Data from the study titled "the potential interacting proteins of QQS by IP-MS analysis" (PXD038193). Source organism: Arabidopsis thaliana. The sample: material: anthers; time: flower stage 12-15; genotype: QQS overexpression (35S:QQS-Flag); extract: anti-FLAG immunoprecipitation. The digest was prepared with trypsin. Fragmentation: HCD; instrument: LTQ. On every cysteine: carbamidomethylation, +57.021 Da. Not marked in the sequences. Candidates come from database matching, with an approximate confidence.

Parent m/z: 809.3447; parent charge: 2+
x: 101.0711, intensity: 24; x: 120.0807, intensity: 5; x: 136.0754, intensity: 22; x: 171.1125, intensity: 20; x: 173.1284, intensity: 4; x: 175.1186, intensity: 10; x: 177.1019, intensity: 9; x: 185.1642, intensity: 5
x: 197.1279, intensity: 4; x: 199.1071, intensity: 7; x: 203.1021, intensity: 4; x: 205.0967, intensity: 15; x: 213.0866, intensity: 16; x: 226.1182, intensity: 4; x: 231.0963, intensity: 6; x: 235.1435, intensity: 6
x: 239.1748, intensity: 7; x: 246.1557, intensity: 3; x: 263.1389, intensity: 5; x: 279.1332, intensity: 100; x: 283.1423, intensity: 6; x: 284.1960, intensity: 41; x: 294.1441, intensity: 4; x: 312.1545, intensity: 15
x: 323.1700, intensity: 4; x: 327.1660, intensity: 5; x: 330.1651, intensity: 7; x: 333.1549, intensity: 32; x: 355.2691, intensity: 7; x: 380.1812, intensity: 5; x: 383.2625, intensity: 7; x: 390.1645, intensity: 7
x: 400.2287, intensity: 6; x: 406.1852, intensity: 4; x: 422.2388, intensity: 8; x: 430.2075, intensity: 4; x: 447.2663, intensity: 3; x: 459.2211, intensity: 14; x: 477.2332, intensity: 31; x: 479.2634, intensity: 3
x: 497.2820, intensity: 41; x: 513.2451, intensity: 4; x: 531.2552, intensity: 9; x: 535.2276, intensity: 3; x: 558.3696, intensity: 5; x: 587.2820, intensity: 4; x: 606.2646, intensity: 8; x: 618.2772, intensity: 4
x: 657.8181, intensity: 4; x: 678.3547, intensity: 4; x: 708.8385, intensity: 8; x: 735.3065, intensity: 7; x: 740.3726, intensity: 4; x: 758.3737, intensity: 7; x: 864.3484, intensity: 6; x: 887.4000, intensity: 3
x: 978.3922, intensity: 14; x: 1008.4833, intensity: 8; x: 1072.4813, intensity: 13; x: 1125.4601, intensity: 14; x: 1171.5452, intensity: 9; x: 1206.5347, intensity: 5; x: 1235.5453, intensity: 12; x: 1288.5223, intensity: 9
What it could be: {"ETVYFNEEAECAR": 0.99}
Mods: only the fixed ones
Chemical formula: C68H100N18O26S
Calculated mass: 1616.6777 Da
Precursor mass error: -1.8 ppm
Cleavages seen: 11 of 12
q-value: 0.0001
Residues the ladder does not order: E1-T2
Identified fragments: 120.08 imm(F), 136.08 imm(Y), 175.12 y1, 203.10 a2, 213.09 b2-H2O, 231.10 b2, 246.16 y2, 312.15 b3-H2O, 330.17 b3, 406.19 y3, 535.23 y4, 606.26 y5, 735.31 y6, 864.35 y7, 978.39 y8, 1125.46 y9, 1288.52 y10
Probable co-eluting peptide: VALVYGQM[Oxidation]NEPPGAR, charge 2, m/z 809.41; its peaks: 171.11 b2, 284.20 b3, 383.26 b4, 400.23 y4, 497.28 y5, 887.40 y8, 1072.48 y10, 1235.55 y11